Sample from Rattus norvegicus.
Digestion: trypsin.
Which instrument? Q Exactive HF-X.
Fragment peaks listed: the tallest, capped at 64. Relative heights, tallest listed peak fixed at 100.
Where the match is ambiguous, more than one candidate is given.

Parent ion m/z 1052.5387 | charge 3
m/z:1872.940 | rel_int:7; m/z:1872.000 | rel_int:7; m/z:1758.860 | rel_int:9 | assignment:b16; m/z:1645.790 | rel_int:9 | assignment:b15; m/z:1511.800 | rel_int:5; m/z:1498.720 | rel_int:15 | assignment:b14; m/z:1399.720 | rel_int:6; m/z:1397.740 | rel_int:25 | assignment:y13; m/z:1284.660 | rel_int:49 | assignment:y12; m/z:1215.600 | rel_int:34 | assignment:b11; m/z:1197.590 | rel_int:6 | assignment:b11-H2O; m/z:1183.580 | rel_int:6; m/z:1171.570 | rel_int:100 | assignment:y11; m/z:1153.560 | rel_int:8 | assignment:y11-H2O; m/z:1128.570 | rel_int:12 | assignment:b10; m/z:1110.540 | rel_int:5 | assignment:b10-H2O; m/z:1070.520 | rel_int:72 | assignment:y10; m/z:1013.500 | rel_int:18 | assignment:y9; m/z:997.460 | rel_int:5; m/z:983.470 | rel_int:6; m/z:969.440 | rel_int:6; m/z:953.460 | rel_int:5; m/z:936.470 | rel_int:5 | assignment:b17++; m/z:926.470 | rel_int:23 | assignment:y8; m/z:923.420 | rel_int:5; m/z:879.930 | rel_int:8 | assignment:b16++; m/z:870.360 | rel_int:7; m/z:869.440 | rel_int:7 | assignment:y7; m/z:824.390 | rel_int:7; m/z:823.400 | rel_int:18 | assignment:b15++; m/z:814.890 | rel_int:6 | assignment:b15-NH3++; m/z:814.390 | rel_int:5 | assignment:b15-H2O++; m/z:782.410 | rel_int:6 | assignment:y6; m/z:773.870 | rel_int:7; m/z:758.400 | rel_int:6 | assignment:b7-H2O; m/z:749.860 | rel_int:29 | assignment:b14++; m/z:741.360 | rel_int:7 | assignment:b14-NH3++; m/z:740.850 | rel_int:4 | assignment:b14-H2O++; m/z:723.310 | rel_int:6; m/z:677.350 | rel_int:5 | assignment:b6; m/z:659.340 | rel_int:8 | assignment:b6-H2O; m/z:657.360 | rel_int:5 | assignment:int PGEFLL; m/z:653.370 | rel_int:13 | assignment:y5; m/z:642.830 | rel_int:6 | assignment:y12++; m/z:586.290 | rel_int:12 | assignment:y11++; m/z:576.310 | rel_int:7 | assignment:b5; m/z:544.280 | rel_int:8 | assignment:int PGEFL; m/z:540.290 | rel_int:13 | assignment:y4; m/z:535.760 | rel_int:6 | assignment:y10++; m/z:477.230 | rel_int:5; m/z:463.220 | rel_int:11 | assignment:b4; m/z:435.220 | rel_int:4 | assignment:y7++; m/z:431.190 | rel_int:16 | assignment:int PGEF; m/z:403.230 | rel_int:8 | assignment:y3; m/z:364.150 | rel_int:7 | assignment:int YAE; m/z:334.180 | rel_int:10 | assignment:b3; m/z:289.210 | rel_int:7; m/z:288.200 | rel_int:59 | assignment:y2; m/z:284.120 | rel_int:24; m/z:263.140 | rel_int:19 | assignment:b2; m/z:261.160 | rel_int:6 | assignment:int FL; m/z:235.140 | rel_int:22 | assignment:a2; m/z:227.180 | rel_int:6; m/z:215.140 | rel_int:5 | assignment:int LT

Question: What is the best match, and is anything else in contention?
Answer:
1) VYAELTVSHQSPGEFLLITGSGSELHDLR [99%]

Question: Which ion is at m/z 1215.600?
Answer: mz=1215.600; ion=b11; description=the first 11 residues (VYAELTVSHQS), charge 1+

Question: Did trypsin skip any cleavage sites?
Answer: No.

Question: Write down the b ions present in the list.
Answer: b2, b3, b4, b5, b6, b10, b11, b14, b15, b16 and b17.